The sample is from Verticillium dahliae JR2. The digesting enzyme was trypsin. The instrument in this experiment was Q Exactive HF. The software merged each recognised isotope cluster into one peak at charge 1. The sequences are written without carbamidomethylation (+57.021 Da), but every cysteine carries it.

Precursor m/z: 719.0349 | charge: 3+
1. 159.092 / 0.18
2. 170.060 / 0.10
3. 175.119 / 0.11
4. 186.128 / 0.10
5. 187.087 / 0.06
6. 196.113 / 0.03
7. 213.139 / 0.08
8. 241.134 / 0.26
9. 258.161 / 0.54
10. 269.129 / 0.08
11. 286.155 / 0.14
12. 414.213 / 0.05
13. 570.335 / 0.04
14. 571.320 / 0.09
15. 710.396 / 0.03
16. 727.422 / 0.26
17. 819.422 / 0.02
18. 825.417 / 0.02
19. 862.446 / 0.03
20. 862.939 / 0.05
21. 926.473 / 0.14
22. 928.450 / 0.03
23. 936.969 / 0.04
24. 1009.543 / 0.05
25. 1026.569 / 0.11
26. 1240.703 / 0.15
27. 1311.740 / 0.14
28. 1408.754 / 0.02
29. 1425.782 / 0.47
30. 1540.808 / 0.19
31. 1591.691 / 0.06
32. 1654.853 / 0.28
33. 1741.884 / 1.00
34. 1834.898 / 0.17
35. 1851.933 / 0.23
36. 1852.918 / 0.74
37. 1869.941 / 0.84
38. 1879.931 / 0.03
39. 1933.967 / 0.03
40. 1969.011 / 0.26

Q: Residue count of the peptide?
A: The peptide has 19 residues.

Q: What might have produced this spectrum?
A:
- WVQSNDNATIAIDRPVAER - almost certain, 99%

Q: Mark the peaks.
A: {"175.119": "y1", "571.320": "y5", "727.422": "y6", "1026.569": "y9", "570.335": "y10^2", "1240.703": "y11", "1311.740": "y12", "1425.782": "y13", "1540.808": "y14", "1654.853": "y15", "1741.884": "y16", "1869.941": "y17", "1969.011": "y18", "286.155": "b2", "414.213": "b3", "1851.933": "b17", "926.473": "b17^2", "710.396": "y6-NH3", "825.417": "y7-NH3", "1009.543": "y9-NH3", "1408.754": "y13-NH3", "819.422": "y15-NH3^2", "862.446": "y16-H2O^2", "862.939": "y16-NH3^2", "1852.918": "y17-NH3", "1834.898": "b17-NH3", "258.161": "a2", "159.092": "W immonium"}

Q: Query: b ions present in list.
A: b2, b3 and b17.

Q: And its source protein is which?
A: E3 ubiquitin ligase complex SCF subunit (BJF96_g1780, A0A2J8FKD4), residues 10 to 28.

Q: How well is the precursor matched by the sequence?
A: Error in ppm: +0.5 (calculated m/z 719.0345).